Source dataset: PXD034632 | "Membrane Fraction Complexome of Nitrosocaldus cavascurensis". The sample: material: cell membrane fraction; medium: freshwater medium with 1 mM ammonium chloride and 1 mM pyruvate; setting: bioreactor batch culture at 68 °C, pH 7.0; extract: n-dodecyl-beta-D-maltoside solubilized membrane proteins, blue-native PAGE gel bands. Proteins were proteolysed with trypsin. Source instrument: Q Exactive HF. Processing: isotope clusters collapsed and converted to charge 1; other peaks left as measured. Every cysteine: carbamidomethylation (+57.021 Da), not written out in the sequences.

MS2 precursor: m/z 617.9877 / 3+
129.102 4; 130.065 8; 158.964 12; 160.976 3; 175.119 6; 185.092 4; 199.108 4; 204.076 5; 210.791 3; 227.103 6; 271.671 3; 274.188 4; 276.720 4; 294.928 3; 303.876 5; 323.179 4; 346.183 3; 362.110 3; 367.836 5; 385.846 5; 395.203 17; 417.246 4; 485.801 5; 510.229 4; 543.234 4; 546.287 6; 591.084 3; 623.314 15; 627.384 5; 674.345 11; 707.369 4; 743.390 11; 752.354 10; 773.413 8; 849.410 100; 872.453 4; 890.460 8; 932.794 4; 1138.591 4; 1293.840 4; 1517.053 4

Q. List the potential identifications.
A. EKDTVGIFLPEIDGYR - 99%

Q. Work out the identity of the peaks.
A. 175.119 [y1]; 199.108 [internal-PE-28]; 227.103 [internal-PE]; 395.203 [y3]; 417.246 [internal-VGIF]; 510.229 [y4]; 623.314 [y5]; 743.390 [b7]; 752.354 [y6]; 849.410 [y7]; 872.453 [b8-18]; 890.460 [b8]

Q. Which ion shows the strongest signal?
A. Peak at m/z 849.410, assigned y7: the last 7 residues (PEIDGYR), charge 1+.

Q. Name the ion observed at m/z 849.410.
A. The peak at m/z 849.410 is the ion y7, which here means the last 7 residues (PEIDGYR), charge 1+.